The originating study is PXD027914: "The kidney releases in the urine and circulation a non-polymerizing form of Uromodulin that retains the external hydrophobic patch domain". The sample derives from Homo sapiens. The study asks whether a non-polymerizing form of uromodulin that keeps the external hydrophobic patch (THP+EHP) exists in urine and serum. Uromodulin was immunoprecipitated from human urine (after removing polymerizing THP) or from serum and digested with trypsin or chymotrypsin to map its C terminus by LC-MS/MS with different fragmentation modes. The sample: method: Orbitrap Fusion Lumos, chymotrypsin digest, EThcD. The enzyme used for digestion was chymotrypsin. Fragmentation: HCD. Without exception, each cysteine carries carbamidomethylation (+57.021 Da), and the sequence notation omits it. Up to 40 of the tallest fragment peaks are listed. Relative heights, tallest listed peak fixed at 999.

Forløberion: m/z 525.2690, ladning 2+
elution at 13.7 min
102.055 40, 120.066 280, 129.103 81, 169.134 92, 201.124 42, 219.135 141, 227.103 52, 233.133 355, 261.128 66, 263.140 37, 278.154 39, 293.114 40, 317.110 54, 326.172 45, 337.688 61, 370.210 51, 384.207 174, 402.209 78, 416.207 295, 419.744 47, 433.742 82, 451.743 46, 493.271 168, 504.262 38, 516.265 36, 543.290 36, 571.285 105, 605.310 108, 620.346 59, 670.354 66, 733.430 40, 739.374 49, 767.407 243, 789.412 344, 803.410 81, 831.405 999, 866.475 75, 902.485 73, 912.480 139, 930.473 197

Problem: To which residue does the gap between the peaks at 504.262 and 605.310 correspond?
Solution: The observed gap, 101.048, agrees with the residue mass of threonine (T), 101.048.

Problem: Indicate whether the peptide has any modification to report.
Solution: Yes, the following: oxidation on M1.

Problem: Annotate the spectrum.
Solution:
| m/z | ion |
|---|---|
| 831.405 | b7 |
| 233.133 | a2 |
| 789.412 | y7 |
| 416.207 | b7 2+ |
| 120.066 | y1 |
| 767.407 | b7-CH4SO |
| 930.473 | b8 |
| 493.271 | precursor-CH4SO 2+ |
| 219.135 | y2 |
| 605.310 | b5 |
| 803.410 | a7 |
| 866.475 | b8-CH4SO |
| 902.485 | a8 |
| 261.128 | b2 |
| 227.103 | int. PE |
| 326.172 | int. PEV |
| 201.124 | y2-H2O |
| 102.055 | y1-H2O |
| 504.262 | b4 |
| 516.265 | precursor-H2O 2+ |

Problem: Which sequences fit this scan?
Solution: M[+15.9949]ISRTPEVT
P(correct): 0.99

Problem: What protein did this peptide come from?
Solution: Immunoglobulin gamma-1 heavy chain (P0DOX5), residues 254 to 262 (shared; other genes: 4).

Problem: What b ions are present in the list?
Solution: b2, b4, b5, b7 and b8.